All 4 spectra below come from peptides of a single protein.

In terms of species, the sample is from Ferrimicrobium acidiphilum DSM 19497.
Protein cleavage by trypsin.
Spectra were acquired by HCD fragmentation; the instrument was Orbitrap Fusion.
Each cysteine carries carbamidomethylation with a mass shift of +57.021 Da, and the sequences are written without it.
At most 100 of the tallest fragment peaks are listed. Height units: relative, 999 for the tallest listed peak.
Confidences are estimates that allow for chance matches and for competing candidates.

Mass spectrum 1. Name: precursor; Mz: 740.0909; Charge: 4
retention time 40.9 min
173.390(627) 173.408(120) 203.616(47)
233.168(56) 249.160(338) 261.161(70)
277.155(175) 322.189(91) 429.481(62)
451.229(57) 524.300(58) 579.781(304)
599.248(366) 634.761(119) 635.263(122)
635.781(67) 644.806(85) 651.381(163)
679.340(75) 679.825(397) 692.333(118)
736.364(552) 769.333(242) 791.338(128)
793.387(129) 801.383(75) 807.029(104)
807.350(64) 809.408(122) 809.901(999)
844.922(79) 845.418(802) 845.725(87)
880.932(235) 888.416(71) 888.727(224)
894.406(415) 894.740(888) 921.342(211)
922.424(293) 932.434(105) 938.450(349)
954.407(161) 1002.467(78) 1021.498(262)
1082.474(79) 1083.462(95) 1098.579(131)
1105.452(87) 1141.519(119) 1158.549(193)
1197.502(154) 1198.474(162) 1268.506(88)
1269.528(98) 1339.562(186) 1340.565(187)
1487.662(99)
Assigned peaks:
* 322.19 = y2 +FR
* 451.23 = y3 +E
* 679.34 = y5 +VE
* 793.39 = y6 +N
* 922.42 = y7 +E
* 1021.50 = y8 +V
* 1158.55 = y9 +H
* 579.78 = y9++
* 679.83 = y11++ +AQ(+0.98)
* 736.36 = y12++ +L
* 809.90 = y13++ +F
* 845.42 = y14++ +A
* 880.93 = y15++ +A
* 938.45 = y16++ +D
* 1002.47 = y17++ +Q
* 1141.52 = y19++ +DY
* 807.03 = y20+++ +H
* 894.41 = y22+++ +FD
* 277.16 = b2 +YL
* 791.34 = b6
* 954.41 = b7 +Y
* 1082.47 = b8 +Q
* 1197.50 = b9 +D
* 599.25 = b9++
* 1268.51 = b10 +A
* 634.76 = b10++
* 1339.56 = b11 +A
* 635.78 = y10-NH3++
* 801.38 = y13-NH3++
* 249.16 = a2
* 233.17 = int. LF-CO
* 261.16 = int. LF
* 635.26 = b10++ isotope
* 894.74 = y22+++ isotope
* 1340.57 = b11 isotope
Match: YLFDHDYQDAAFLAQ(+0.98)HVENVEEFR [very likely, 95%]

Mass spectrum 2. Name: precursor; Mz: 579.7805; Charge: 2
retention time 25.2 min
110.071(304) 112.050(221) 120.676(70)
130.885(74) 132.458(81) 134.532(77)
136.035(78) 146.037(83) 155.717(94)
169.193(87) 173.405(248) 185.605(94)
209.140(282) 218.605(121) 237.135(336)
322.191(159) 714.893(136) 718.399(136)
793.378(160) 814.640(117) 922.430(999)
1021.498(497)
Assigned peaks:
* 322.19 = y2 +FR
* 922.43 = y7
* 1021.50 = y8 +V
* 237.14 = b2 +HV
* 209.14 = a2
* 110.07 = imm H
Match: HVENVEEFR [near certain, 99%]

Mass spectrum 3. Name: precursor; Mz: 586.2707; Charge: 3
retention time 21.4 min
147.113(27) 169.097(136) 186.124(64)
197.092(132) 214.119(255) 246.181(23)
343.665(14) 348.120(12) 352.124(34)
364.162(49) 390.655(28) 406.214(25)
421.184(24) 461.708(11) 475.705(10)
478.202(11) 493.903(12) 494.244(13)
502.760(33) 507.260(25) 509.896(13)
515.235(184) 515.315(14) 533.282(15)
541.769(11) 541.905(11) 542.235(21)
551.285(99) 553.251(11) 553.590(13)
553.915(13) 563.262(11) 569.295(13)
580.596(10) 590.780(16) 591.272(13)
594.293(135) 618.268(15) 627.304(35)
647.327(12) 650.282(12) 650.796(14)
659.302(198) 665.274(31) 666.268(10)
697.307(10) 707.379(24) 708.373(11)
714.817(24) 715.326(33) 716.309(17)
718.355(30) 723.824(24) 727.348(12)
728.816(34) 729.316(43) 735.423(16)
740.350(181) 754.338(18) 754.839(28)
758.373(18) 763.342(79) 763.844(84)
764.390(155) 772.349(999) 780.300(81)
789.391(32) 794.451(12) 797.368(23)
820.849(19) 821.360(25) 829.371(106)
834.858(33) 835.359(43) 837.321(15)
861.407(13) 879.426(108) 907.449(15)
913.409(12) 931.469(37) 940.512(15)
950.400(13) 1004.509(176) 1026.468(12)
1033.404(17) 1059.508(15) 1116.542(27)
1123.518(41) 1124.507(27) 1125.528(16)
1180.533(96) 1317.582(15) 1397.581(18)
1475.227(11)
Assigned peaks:
* 147.11 = y1 +K
* 246.18 = y2 +V
* 406.21 = y3 +C
* 507.26 = y4 +T
* 594.29 = y5 +S
* 707.38 = y6 +I
* 764.39 = y7 +G
* 879.43 = y8 +N(+0.98)
* 1026.47 = y9 +M(+15.99)
* 1123.52 = y10 +P
* 1180.53 = y11 +G
* 590.78 = y11++
* 1317.58 = y12 +H
* 659.30 = y12++
* 723.82 = y13++ +E
* 772.35 = y14++ +P
* 515.24 = y14+++
* 829.37 = y15++ +N
* 214.12 = b2 +VN
* 861.41 = y8-H2O
* 553.25 = y10-H2O++
* 1116.54 = y11-CH4SO
* 627.30 = y12-CH4SO++
* 650.80 = y12-NH3++
* 714.82 = y13-H2O++
* 740.35 = y14-CH4SO++
* 763.34 = y14-H2O++
* 763.84 = y14-NH3++
* 797.37 = y15-CH4SO++
* 820.85 = y15-NH3++
* 197.09 = b2-NH3
* 1033.40 = b10-NH3
* 186.12 = a2
* 580.60 = p-NH3+++
* 364.16 = int. PEH
* 421.18 = int. PEHG
* 478.20 = int. NPEH
* 665.27 = int. PEHGPM(+15.99)
* 715.33 = y13-H2O++ isotope
Match: VNPEHGPM(+15.99)N(+0.98)GISTCVK [very likely, 95%]

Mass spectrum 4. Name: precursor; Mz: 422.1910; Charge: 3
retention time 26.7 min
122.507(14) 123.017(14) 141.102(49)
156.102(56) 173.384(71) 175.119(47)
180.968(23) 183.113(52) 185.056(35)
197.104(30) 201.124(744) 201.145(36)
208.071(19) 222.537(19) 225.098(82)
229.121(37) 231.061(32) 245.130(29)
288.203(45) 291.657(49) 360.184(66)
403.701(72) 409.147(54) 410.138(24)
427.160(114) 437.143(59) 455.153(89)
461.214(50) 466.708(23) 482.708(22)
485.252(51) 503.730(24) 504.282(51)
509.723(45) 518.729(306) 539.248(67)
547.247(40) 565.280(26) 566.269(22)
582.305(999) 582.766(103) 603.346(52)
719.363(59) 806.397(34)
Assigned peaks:
* 175.12 = y1 +R
* 485.25 = y3 +FY
* 582.31 = y4 +P
* 291.66 = y4++
* 719.36 = y5 +H
* 360.18 = y5++
* 806.40 = y6 +S
* 403.70 = y6++
* 461.21 = y7++ +D
* 518.73 = y8++ +D
* 229.12 = b2 +DI
* 565.28 = y4-NH3
* 509.72 = y8-H2O++
* 566.27 = y9-H2O++
* 201.12 = a2
* 197.10 = int. SH-CO
* 225.10 = int. SH
* 231.06 = int. DD
* 245.13 = int. PF
* 455.15 = int. DDSH
Match: DIDDSHPFYR [near certain, 99%]

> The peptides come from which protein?
Putative formate dehydrogenase (FEAC_13830, A0A0D8FUU6).

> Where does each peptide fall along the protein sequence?
DIDDSHPFYR (131-140), VNPEHGPMNGISTCVK (286-301), YLFDHDYQDAAFLAQHVENVEEFR (484-507), HVENVEEFR (499-507).

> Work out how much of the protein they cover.
The protein has 995 residues and they cover 50 of them (5%).